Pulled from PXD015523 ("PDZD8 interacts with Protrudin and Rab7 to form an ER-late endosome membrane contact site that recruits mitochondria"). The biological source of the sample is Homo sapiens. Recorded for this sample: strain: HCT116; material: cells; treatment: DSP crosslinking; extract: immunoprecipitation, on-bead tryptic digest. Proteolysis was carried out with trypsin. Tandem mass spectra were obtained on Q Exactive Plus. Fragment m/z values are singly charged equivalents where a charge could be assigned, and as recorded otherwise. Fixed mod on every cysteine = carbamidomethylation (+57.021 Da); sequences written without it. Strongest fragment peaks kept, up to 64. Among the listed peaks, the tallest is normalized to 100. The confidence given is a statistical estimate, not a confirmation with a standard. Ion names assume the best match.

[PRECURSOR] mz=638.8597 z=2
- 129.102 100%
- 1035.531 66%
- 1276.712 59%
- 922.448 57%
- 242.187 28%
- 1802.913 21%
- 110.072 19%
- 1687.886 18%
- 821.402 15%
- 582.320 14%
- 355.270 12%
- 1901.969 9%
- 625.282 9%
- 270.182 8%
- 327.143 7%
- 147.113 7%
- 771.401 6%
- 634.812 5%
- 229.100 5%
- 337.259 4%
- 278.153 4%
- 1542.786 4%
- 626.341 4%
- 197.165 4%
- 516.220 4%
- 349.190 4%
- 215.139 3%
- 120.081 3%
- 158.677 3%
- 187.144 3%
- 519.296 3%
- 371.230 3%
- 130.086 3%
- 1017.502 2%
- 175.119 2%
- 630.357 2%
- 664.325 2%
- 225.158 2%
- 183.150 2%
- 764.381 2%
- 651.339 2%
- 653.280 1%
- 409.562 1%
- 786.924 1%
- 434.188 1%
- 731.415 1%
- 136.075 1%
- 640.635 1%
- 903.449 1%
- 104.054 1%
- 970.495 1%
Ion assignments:
imm(M) 104.05
y1-H2O 129.10
y1-NH3 130.09
y1 147.11
int IT-CO 187.14
int IT 215.14
b2-NH3 225.16
b2 242.19
y2 278.15
b3-H2O 337.26
y3 349.19
b3 355.27
y5 519.30
y11²⁺ 582.32
y7 764.38
y8 821.40
y9 922.45
y10 1035.53
precursor 1276.71
Candidate sequences:
  LKITGNMGLAMK (prob. 0.99)
PTMs: none; Molecular formula: C55H101N15O15S2; Monoisotopic mass: 1275.7043 Da; Precursor mass error: +0.4 ppm; Share of listed intensity explained: 72%; Bond coverage: 9 of 11; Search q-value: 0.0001; Species: Homo sapiens; Measured neutral mass: 1275.705 Da